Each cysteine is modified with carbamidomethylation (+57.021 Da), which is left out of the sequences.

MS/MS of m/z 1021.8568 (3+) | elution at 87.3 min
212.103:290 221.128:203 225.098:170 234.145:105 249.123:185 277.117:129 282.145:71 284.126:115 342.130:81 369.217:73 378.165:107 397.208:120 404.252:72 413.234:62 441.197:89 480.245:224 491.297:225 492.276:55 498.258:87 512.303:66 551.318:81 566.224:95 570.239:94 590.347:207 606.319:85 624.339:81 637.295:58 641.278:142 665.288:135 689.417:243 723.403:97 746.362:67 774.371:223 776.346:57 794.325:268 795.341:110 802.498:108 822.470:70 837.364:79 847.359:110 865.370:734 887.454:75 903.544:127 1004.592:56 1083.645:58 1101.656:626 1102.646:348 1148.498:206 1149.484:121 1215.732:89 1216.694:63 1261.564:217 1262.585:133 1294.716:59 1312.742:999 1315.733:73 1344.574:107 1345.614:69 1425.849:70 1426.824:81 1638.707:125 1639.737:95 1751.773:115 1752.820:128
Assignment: SHPDEVEAPEGITFELPNPTTIVVSGISK
Probability correct: 99%
Other candidates: none close
PTMs: none
Elemental formula: C136H215N33O47
Backbone bonds with an ion: 17 of 28
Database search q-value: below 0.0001
Measured neutral mass: 3062.549 Da
Order not shown by the fragments: S1-H2, P3-E5, P9-G11, T13-E15, P17-N18, V24-S25, G26-I27, S28-K29
Identified fragments: y2+ +SK = 234.145 | y4+ +GI = 404.252 | y6+ +VS = 590.347 | y7+ +V = 689.417 | y8+ +I = 802.498 | y9+ +T = 903.544 | y10+ +T = 1004.592 | y11+ +P = 1101.656 | y13+ +PN = 1312.742 | y14+ +L = 1425.849 | b2+ +SH = 225.098 | b5+ +PDE = 566.224 | b6+ +V = 665.288 | b7+ +E = 794.325 | b8+ +A = 865.370 | b11+ +PEG = 1148.498 | b12+ +I = 1261.564 | b15+ +TFE = 1638.707 | y11-H2O+ = 1083.645 | y13-H2O+ = 1294.716 | b8-H2O+ = 847.359 | a6+ = 637.295 | internal PN = 212.103 | internal TF-CO = 221.128 | internal TF = 249.123 | internal FE = 277.117 | internal PEG = 284.126 | internal PDE = 342.130 | internal TFE = 378.165 | internal VEAP = 397.208 | internal PDEV = 441.197 | internal PEGIT = 498.258 | internal PTTIV = 512.303 | internal PDEVE = 570.239 | internal PDEVEA = 641.278

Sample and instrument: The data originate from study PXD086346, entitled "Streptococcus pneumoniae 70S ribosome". Species: Streptococcus pneumoniae TIGR4. The study checks for ribosomal protein bL27 and its N-terminal processing in purified 70S ribosomes of Streptococcus pneumoniae. Ribosomes from wild-type TIGR4 are compared with those from a TIGR4 mutant lacking the Prp protease, one run each. The sample: strain: TIGR4; material: purified 70S ribosome; extract: in-gel trypsin digest, three gel slices. The protein sample was treated with trypsin for digestion. Mass spectrometer: Q Exactive HF.